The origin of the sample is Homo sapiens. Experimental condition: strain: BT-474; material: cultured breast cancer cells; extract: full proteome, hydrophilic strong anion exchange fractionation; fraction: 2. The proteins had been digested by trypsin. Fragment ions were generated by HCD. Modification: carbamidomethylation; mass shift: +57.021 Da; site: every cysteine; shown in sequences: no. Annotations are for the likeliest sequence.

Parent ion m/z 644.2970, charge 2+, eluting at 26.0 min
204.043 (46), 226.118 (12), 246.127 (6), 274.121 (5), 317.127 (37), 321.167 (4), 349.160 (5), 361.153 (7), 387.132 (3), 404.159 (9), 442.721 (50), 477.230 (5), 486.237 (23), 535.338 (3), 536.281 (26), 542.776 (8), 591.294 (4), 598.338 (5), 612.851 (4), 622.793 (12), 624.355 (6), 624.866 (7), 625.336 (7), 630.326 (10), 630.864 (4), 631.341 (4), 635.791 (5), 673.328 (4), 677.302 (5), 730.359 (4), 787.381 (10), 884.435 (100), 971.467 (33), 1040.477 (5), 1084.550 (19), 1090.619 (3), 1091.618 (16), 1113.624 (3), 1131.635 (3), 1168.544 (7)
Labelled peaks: 536.281 = y4; 730.359 = y6; 787.381 = y7; 884.435 = y8; 442.721 = y8^2+; 971.467 = y9; 486.237 = y9^2+; 1084.550 = y10; 542.776 = y10^2+; 204.043 = b1; 317.127 = b2; 404.159 = b3; 477.230 = y9-H2O^2+; 349.160 = int(PGGH)
Leading candidate: (carb)-CLSPGGHPTYR
Posterior probability: 99%
Molecular formula: C54H82N18O17S
Matched intensity: 71%
Bond coverage: 6 of 10
From protein: FAD synthase (FLAD1, Q8NFF5)
Residues whose order the peaks leave open: G6-H7, P8-R11